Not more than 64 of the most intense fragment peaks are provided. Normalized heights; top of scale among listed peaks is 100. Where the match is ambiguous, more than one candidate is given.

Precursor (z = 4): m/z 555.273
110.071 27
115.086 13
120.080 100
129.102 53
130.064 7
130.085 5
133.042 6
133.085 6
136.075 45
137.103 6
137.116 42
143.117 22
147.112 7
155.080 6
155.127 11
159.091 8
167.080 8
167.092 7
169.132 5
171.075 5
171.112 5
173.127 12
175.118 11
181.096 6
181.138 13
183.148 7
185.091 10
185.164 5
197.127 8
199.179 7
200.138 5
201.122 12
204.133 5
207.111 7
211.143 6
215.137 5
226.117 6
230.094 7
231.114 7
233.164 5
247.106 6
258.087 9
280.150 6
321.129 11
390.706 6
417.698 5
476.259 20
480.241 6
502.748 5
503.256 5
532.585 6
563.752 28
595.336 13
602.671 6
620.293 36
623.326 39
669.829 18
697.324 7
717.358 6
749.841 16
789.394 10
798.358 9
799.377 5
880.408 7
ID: RFTAFPC(+57.02)VLGC(+57.02)EGFTSGRR
Posterior probability: 0.99
Mods: carbamidomethylation on C7 and carbamidomethylation on C11
Molecular formula: C96H148N30O27S2
Source protein: E3 ubiquitin-protein ligase TRIM38 (TRIM38, O00635)
Protein's organism: Homo sapiens
Measured neutral mass: 2217.063 Da
Residues the ladder does not order: R1-A4, G10-E12, G13-S16, G17-R18
Fragment ions:
- 175.118: y1
- 130.085: y3³⁺
- 390.706: y7²⁺
- 563.752: y10²⁺
- 620.293: y11²⁺
- 669.829: y12²⁺
- 749.841: y13²⁺
- 532.585: y14³⁺
- 476.259: b4
- 623.326: b5
- 880.408: b7
- 280.150: y5-NH3²⁺
- 120.080: imm(F)
- 133.042: imm(C(cam))

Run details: The sample derives from Homo sapiens. Sample details: material: primary proximal tubular epithelial cells; method: SILAC spike-in (heavy reference), Q Exactive. Fragmentation technique: HCD.